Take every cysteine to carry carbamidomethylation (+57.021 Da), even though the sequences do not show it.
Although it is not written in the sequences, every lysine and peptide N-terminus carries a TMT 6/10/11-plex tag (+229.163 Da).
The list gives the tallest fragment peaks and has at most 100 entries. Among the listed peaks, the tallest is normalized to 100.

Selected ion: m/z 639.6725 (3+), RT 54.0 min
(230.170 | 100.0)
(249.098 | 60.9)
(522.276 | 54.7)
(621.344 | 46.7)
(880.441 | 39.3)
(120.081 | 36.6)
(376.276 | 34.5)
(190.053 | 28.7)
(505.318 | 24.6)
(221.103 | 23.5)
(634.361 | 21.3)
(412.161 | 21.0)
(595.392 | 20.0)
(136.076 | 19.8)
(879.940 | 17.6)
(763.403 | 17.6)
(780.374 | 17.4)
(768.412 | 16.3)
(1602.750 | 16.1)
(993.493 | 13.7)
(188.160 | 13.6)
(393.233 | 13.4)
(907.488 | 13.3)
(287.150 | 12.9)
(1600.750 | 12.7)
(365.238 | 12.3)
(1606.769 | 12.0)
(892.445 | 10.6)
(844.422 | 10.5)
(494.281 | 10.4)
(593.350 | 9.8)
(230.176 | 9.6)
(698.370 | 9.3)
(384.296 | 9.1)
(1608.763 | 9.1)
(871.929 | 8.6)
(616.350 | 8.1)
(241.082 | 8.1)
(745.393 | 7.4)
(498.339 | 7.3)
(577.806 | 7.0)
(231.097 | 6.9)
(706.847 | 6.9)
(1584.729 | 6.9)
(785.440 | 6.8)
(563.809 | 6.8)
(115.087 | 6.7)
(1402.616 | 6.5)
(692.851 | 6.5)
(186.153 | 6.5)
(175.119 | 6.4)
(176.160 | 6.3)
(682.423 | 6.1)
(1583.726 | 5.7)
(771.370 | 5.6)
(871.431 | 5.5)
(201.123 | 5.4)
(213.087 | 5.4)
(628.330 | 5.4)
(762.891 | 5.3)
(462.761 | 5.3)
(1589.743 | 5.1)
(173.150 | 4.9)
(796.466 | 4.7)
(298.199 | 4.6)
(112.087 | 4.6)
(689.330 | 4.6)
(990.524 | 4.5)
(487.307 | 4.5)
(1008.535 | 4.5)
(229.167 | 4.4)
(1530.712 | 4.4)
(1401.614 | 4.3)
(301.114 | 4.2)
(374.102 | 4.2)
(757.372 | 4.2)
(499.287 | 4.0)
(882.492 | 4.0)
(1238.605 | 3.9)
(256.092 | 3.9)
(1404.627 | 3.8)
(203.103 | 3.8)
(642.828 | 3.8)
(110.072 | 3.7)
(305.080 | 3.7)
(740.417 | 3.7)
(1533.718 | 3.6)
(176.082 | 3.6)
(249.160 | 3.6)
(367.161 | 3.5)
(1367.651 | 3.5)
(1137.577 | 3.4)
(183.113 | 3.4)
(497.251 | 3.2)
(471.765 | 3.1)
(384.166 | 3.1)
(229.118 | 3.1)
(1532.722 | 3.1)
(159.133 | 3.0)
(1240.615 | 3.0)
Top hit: YEVFRTEEEEK 99%
Mass error: +1.2 ppm | Intensity explained: 48% | Backbone bonds with an ion: 10 of 10 | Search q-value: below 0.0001 | Protein's organism: Homo sapiens | Residues the ladder does not order: none
Peaks accounted for: 230.170 -> intact tag, 522.276 -> b2, 621.344 -> b3, 120.081 -> imm F, 376.276 -> y1, 505.318 -> y2, 634.361 -> y3, 136.076 -> imm Y, 763.403 -> y4, 768.412 -> b4, 993.493 -> y6, 393.233 -> b1, 907.488 -> b5-NH3, 365.238 -> a1, 892.445 -> y5, 494.281 -> a2, 593.350 -> a3, 698.370 -> y9++, 616.350 -> y3-H2O, 745.393 -> y4-H2O, 577.806 -> b7++, 706.847 -> b9++, 771.370 -> b10++, 762.891 -> y10++, 462.761 -> b5++, 112.087 -> imm R-NH3, 487.307 -> y2-H2O, 1008.535 -> b6-NH3, 740.417 -> a4, 1137.577 -> b7-NH3, 497.251 -> y6++

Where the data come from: The origin of the sample is Homo sapiens. The sample: run type: fraction series; material: cells; fraction: 2. Cleaved with trypsin. Spectra were recorded on Q Exactive HF using HCD fragmentation.